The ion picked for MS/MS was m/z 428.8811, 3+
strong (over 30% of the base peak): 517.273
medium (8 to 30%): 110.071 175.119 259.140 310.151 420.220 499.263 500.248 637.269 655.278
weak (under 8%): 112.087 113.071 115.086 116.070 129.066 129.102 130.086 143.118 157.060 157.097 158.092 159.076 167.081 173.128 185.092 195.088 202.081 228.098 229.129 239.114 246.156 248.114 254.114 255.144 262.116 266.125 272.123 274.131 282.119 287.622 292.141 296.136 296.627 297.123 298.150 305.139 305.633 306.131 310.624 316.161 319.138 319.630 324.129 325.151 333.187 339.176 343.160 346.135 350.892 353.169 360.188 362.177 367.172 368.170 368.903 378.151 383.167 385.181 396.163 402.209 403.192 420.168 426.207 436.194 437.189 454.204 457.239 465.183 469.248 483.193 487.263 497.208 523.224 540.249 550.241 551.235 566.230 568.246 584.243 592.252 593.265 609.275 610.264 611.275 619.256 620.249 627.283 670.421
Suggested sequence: ATHGSNSLPSSAR
Confidence in the match: very high, 99%
Modified residues: none; Molecular formula: C51H85N19O20; Calculated mass: 1283.6218 Da; Precursor error: -0.3 ppm; Matched intensity: 75%; Bonds covered: 10 of 12; Observed mass: 1283.621 Da; Residues whose order the peaks leave open: A1-H3
Marked peaks: 110.071 (immonium H), 112.087 (immonium R-NH3), 157.097 (int. PS-CO), 158.092 (y1-NH3), 159.076 (int. SA), 167.081 (int. PS-H2O), 175.119 (y1), 185.092 (int. PS), 195.088 (int. HG), 202.081 (int. SN), 229.129 (y2-NH3), 239.114 (int. TH), 246.156 (y2), 254.114 (int. PSS-H2O), 259.140 (y5^2+), 272.123 (int. PSS), 282.119 (int. HGS), 292.141 (b3-H2O), 296.136 (int. THG), 310.151 (b3), 316.161 (y3-NH3), 319.138 (b7-H2O^2+), 319.630 (b7-NH3^2+), 333.187 (y3), 339.176 (a4), 343.160 (int. PSSA), 346.135 (int. GSNS), 367.172 (b4), 383.167 (int. THGS), 396.163 (int. HGSN), 402.209 (y4-H2O), 403.192 (y4-NH3), 420.220 (y4), 426.207 (a5), 436.194 (b5-H2O), 454.204 (b5), 499.263 (y5-H2O), 500.248 (y5-NH3), 517.273 (y5), 540.249 (a6), 550.241 (b6-H2O), 568.246 (b6), 627.283 (a7), 637.269 (b7-H2O), 655.278 (b7)

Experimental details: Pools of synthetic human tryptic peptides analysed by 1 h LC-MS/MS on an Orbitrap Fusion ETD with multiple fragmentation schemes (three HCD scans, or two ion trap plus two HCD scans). Conditions of this sample: run type: standard. Fragmentation: HCD. The peptides are synthetic standards.